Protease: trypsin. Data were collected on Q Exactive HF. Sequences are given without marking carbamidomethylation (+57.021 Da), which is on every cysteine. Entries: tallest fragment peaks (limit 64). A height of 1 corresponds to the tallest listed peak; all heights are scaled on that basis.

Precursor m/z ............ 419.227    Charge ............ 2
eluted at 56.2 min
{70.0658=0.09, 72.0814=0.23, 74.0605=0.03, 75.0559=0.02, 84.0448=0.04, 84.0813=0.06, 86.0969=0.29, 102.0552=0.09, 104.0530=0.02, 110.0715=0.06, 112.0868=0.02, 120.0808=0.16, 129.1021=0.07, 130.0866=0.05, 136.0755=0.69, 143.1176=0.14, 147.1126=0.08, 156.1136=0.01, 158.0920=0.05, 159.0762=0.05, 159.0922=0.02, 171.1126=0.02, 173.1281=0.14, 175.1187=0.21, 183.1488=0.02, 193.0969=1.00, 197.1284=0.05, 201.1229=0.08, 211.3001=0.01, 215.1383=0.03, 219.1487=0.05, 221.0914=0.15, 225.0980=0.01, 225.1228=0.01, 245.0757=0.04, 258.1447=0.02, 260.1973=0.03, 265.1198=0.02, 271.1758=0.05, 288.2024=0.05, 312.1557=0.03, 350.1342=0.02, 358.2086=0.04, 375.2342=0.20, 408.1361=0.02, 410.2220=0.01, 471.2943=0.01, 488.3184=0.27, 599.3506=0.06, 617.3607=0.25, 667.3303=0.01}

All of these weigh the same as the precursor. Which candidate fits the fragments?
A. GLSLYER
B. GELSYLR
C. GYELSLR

The answer is C. Number of matched b and y ions: 4 for A, 2 for B and 7 for C.

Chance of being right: 95%
Peak identities: a_2 at 193.0969, imm Y at 136.0755, imm L/I at 86.0969, y_4 at 488.3184, y_5 at 617.3607, y_1 at 175.1187, y_3 at 375.2342, b_2 at 221.0914, int LS-CO at 173.1281, imm E at 102.0552, int LS at 201.1229, y_5-H2O at 599.3506, y_1-NH3 at 158.0920, y_2-NH3 at 271.1758, y_2 at 288.2024, y_3-NH3 at 358.2086, imm E-H2O at 84.0448, imm R-NH3 at 112.0868, b_3 at 350.1342, precursor-H2O(2+) at 410.2220, y_4-NH3 at 471.2943